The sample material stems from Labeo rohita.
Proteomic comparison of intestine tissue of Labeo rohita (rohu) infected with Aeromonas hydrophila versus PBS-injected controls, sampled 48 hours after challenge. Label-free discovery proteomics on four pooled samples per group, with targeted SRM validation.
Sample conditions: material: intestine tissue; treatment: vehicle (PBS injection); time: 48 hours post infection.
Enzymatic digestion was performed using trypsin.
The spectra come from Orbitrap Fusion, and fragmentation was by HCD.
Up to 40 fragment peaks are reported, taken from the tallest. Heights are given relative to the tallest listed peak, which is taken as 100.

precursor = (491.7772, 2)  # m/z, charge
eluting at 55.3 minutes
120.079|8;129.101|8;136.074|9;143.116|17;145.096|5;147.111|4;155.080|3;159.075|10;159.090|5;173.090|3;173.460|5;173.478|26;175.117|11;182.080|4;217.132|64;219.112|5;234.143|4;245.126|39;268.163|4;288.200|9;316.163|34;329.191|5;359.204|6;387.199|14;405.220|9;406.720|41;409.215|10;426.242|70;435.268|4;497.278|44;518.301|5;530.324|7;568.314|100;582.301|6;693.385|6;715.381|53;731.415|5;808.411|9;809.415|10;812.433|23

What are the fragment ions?
  175.117 y1 +R
  329.191 y3 +PG
  426.242 y4 +P
  497.278 y5 +A
  568.314 y6 +A
  715.381 y7 +F
  812.433 y8 +P
  406.720 y8 2+
  268.163 b3 +GIP
  409.215 y4-NH3
  143.116 a2
  155.080 PG internal
  217.132 PF-CO internal
  219.112 FA internal
  245.126 PF internal
  316.163 PFA internal
  387.199 PFAA internal
  120.079 imm(F)

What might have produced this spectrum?
GIPFAAPPGR [99%]

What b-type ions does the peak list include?
b3.

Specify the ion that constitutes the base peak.
It is y6 at m/z 568.314: the last 6 residues (AAPPGR), charge 1+.

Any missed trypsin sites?
No, none.